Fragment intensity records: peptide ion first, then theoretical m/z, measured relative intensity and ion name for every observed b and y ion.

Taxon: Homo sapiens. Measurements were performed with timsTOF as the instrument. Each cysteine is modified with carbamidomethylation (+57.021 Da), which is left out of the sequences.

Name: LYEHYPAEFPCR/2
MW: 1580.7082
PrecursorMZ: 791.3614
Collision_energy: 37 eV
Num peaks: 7
432.202 91 y3+
543.256 100 b4+
706.320 37 b5+
708.313 50 y5+
876.403 35 y7+
1039.467 41 y8+
1150.520 22 b9+

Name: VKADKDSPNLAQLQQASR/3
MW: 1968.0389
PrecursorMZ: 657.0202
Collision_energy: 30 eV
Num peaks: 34
262.151 22 y2+
333.188 19 y3+
351.698 24 y6++
414.235 37 b4+
415.728 27 y7++
451.246 36 y8++
461.247 25 y4+
478.246 39 b9++
507.788 27 y9++
534.788 53 b10++
570.306 43 b11++
589.305 43 y5+
613.336 35 y11++
634.336 41 b12++
656.852 49 y12++
657.357 100 b6+
690.878 20 b13++
702.389 36 y6+
714.365 14 y13++
744.389 22 b7+
754.907 18 b14++
818.936 25 b15++
830.448 48 y7+
841.441 12 b8+
854.455 17 b16++
871.445 41 y16++
897.971 30 b17++
901.485 17 y8+
955.484 23 b9+
1014.569 18 y9+
1068.568 10 b10+
1139.605 29 b11+
1267.664 28 b12+
1670.846 7 y15+

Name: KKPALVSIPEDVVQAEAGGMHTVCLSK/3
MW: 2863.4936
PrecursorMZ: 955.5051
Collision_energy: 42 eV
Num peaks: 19
538.371 55 b5+
606.328 39 y5+
637.440 39 b6+
688.911 94 b13++
707.376 80 y6+
724.472 81 b7+
794.385 71 y15++
837.556 44 b8+
844.435 63 y7+
852.980 62 b16++
888.499 92 b17++
975.475 29 y8+
1014.480 63 y19++
1071.022 77 y20++
1089.518 28 y10+
1130.094 53 b22++
1164.072 100 y22++
1220.614 57 y23++
1360.635 46 y13+

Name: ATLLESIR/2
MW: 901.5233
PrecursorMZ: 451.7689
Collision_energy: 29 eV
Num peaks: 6
288.203 32 y2+
375.235 76 y3+
504.278 94 y4+
617.362 100 y5+
730.446 70 y6+
831.493 24 y7+